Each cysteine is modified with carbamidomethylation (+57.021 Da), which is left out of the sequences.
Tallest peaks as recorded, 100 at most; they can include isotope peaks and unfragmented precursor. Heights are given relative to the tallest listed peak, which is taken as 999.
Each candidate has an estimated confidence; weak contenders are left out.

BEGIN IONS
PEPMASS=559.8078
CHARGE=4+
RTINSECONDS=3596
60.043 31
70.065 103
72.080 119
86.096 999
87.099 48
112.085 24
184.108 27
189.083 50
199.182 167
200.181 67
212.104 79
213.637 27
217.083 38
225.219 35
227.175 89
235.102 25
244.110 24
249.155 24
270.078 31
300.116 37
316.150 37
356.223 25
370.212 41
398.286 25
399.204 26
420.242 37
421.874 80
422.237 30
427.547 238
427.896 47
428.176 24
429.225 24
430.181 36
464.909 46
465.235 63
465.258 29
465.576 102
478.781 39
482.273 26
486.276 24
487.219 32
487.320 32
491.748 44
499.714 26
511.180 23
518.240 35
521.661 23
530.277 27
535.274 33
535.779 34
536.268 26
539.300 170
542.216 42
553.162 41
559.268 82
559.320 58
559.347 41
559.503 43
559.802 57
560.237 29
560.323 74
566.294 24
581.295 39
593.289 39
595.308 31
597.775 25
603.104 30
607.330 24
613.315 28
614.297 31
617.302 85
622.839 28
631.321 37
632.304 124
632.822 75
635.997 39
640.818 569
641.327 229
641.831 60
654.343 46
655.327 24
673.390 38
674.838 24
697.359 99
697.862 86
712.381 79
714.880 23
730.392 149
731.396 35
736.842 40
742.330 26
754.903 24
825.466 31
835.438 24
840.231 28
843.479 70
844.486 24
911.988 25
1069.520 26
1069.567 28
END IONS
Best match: LISTSEVILPNSENTVGGHLR
Assignment confidence: 90%
PTMs: none
Formula: C96H162N28O33
Calculated monoisotopic mass: 2235.1859 Da
Precursor mass error: +7.2 ppm
Backbone bonds with an ion: 10 of 20
Protein: Stilbene synthase 4 (STS4, A0A1B2LQU7)
Precursor neutral mass: 2235.202 Da
Stretches of unproven order: S3-E6, P10-N11, E13-N14, T15-V16, G18-R21
Marked peaks:
60.043: imm. S
70.065: imm. P
72.080: imm. V
86.096: imm. L/I
87.099: imm. L/I M+1
112.085: imm. R-NH3
184.108: internal-PN-CO
199.182: a2
212.104: internal-PN
227.175: b2
316.150: internal-SEV
370.212: y7++
427.547: y12+++
428.176: internal-PNSE
465.235: y13+++
465.258: y4-NH3
482.273: y4
491.748: y9++
535.274: y10++
535.779: y10++ M+1
539.300: y5
542.216: internal-PNSEN
559.802: prec++++
613.315: b6-H2O
631.321: b6
632.304: y12-NH3++
640.818: y12++
697.359: y13++
697.862: y13++ M+1
712.381: b7-H2O
730.392: b7
731.396: b7 M+1
825.466: b8-H2O
835.438: y8-H2O
843.479: b8
844.486: b8 M+1
1069.520: y10

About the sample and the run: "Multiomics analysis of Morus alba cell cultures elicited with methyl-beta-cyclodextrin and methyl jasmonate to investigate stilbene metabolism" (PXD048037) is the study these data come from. The sample material stems from Morus alba. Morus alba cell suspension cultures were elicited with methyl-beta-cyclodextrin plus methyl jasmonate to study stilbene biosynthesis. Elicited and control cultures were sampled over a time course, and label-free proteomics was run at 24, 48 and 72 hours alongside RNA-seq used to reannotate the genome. Conditions of this sample: material: suspension culture cells; extract: total protein, phenol extraction, tryptic digest. Protease: trypsin. The fragmentation method was CID, and the measurements were made on 6550 iFunnel Q-TOF LC/MS.